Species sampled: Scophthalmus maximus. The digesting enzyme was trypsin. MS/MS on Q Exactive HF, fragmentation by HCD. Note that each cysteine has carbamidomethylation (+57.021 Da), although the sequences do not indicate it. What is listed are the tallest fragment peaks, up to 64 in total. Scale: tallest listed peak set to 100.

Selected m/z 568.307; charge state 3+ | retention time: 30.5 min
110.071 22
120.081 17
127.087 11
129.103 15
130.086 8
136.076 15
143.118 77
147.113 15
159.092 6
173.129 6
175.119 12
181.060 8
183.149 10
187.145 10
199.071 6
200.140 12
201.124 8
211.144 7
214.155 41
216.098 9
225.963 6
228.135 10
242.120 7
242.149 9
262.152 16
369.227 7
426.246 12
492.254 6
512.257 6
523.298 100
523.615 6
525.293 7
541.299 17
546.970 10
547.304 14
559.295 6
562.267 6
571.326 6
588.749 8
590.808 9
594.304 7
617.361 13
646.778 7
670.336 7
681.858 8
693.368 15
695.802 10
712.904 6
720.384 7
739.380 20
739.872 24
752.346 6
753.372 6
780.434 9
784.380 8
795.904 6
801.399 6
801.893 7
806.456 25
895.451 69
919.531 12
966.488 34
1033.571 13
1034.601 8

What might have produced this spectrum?
SQGAHLVLLNM(+15.99)PGPPR [0.99]

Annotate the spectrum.
* 175.119 = y1
* 369.227 = y3
* 426.246 = y4
* 523.298 = y5
* 262.152 = y5²⁺
* 670.336 = y6
* 784.380 = y7
* 216.098 = b2
* 594.304 = b6
* 693.368 = b7
* 806.456 = b8
* 919.531 = b9
* 1033.571 = b10
* 590.808 = b11²⁺
* 720.384 = y7-CH4SO
* 199.071 = b2-NH3
* 110.071 = H immonium